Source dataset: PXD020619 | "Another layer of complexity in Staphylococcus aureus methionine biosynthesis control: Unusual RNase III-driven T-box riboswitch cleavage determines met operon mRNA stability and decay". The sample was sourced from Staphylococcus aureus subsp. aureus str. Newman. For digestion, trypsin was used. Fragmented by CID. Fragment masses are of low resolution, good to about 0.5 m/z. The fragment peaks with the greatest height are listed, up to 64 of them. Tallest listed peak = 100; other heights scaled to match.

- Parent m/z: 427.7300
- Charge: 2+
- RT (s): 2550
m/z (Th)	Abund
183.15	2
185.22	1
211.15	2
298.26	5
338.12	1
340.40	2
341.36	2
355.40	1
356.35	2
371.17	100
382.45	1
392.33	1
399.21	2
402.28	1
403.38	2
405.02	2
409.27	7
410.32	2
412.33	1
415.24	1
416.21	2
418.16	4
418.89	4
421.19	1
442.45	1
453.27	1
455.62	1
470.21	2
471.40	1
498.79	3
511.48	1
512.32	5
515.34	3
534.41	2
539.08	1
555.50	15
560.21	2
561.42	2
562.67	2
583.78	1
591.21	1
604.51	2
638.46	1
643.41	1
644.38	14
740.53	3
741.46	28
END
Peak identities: 371.17 y6++; 741.46 y6+; 644.38 y5+; 418.89 precursor-H2O++; 515.34 y4+; 340.40 b3+
Peptide: IPELC[Carbamidomethyl]SK[Label:13C(6)15N(2)] [0.95]
Mods: carbamidomethylation on C5 and a heavy SILAC label on K7 | Formula: C30[13C]6H63N7[15N]2O12S | Error: -0.5 ppm | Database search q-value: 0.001 | Protein: Type II NADH:quinone oxidoreductase (SAV0941, Q99VE0) | Protein's organism: Staphylococcus aureus | Precursor neutral mass: 853.445 Da | Residues whose order the peaks leave open: L4-K7